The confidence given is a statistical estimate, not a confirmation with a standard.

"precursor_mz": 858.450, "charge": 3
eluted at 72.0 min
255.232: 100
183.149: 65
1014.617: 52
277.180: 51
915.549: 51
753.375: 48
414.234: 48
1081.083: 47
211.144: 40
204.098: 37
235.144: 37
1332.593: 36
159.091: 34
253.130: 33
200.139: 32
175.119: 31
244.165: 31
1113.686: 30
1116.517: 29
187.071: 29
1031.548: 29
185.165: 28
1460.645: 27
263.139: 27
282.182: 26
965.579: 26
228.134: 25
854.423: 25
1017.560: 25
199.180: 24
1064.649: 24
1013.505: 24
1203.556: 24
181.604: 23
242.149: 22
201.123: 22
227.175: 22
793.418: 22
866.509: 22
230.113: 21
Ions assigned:
mz,ion
244.165,y2 +PK
915.549,y8
1014.617,y9 +V
1113.686,y10 +V
753.375,b6
854.423,b7 +T
1116.517,b9 +FD
1203.556,b10 +S
1332.593,b11 +E
1460.645,b12 +Q
Candidate: KGFC(+57.02)FITFDSEQVVTDLLKTPK
How sure: 90%
Calculated monoisotopic mass: 2572.3247 Da; Protein: RNA-binding protein squid (sqd, Q08473)

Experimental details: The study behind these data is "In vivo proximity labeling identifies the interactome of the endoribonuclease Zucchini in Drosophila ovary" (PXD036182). Sample source (organism): Drosophila melanogaster. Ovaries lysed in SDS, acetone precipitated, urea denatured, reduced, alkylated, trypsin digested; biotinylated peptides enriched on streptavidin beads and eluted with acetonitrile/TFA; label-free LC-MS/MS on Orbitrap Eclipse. The sample: material: ovary; genotype: transgenic Zucchini-TurboID; treatment: bait: Zucchini-TurboID; extract: streptavidin-enriched biotinylated peptides. Cleaved with trypsin. Instrument used: Orbitrap Eclipse. Fragmentation used: HCD.